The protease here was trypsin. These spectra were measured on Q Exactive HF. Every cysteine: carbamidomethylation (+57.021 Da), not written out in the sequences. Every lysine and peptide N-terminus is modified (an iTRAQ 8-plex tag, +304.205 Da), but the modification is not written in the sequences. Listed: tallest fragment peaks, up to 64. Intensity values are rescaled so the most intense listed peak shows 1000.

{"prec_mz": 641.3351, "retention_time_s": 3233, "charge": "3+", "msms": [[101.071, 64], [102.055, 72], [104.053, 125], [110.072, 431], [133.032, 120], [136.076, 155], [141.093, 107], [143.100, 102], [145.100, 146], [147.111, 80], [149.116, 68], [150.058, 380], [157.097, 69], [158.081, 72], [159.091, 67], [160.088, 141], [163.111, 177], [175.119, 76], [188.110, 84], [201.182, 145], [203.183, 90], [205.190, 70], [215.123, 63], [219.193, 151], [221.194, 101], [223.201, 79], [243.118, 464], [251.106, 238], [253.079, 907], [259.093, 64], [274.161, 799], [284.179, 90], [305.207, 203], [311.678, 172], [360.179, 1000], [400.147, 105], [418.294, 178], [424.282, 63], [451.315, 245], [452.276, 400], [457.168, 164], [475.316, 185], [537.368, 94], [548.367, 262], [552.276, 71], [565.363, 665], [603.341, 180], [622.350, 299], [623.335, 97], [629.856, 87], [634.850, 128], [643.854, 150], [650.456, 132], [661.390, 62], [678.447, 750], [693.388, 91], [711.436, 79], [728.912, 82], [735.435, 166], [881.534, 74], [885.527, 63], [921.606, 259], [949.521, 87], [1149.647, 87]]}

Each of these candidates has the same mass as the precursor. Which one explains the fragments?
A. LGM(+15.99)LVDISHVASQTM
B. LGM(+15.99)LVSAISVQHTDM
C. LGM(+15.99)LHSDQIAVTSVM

Select A (LGM(+15.99)LVDISHVASQTM). b and y ions matched in the spectrum: 11 for A, 5 for B and 5 for C.

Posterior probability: 99%
Ion assignments:
101.071: imm. Q
104.053: imm. M
110.072: imm. H
150.058: y1
251.106: y2
418.294: b1
475.316: b2
622.350: b3
634.850: b9-H2O++
643.854: b9++
693.388: b10++
728.912: b11++
735.435: b4
885.527: b6-CH4SO
949.521: b6
1149.647: b8